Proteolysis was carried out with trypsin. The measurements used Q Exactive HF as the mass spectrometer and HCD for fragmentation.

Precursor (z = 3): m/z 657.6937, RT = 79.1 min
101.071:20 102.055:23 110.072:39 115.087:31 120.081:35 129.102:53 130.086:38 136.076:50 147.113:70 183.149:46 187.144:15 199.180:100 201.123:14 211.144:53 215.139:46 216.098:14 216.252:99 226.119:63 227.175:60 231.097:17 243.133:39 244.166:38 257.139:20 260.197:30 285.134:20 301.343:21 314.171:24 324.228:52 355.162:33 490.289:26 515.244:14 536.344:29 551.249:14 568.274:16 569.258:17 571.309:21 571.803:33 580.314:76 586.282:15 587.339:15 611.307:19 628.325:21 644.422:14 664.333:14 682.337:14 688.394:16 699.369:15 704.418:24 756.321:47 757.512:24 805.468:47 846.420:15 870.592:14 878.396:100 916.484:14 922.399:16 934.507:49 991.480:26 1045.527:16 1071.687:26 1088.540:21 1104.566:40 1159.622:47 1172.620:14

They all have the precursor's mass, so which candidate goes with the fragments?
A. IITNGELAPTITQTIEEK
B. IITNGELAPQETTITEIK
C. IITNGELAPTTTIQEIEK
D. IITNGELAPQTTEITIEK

Answer: B
Counting the matched b and y ions gives 5 for A, 10 for B, 5 for C and 7 for D.

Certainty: confident
Matched peaks:
101.071 → Q immonium
102.055 → E immonium
129.102 → y1-H2O
130.086 → y1-NH3
147.113 → y1
199.180 → a2
227.175 → b2
260.197 → y2
314.171 → internal ELA
355.162 → internal PQE
490.289 → y4
571.309 → y10-H2O^2
571.803 → y10-NH3^2
580.314 → y10^2
611.307 → b6-NH3
628.325 → b6
704.418 → y6
805.468 → y7
934.507 → y8
1159.622 → y10